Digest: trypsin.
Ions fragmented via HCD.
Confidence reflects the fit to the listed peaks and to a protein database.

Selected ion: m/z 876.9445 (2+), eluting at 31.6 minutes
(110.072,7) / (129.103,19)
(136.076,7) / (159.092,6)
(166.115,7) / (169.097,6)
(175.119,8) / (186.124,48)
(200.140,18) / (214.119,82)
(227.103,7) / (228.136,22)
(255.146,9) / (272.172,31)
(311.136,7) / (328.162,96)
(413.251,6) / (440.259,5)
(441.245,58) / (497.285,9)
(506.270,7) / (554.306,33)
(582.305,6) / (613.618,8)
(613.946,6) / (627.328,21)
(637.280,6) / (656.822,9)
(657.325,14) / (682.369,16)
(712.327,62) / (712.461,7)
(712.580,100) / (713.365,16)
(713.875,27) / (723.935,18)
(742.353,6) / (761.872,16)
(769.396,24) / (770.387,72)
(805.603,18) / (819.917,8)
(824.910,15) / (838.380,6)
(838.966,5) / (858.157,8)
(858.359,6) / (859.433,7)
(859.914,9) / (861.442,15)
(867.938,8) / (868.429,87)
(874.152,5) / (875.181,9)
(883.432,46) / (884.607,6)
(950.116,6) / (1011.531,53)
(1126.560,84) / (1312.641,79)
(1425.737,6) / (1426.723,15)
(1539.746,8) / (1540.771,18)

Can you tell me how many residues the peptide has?
16 residues.

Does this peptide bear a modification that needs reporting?
No, there is none to report.

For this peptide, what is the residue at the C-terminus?
That is arginine (R).

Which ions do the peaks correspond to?
175.12 y_1, 272.17 y_2, 440.26 y_4, 497.29 y_5, 554.31 y_6, 682.37 y_7, 769.40 y_8, 883.43 y_9, 1011.53 y_10, 506.27 y_10++, 1126.56 y_11, 1312.64 y_12, 656.82 y_12++, 1425.74 y_13, 713.37 y_13++, 770.39 y_14++, 819.92 y_15++, 214.12 b_2, 328.16 b_3, 441.25 b_4, 627.33 b_5, 742.35 b_6, 657.33 b_12++, 255.15 y_2-NH3, 761.87 y_14-NH3++, 311.14 b_3-NH3, 186.12 a_2, 413.25 a_4, 867.94 prec-H2O++, 868.43 prec-NH3++, 169.10 int PA, 200.14 int NL-CO, 228.14 int NL, 159.09 W immonium

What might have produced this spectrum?
1. NVNLWDKNSQGGPAPR, probability 0.99

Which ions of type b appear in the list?
b2, b3, b4, b5, b6 and b12.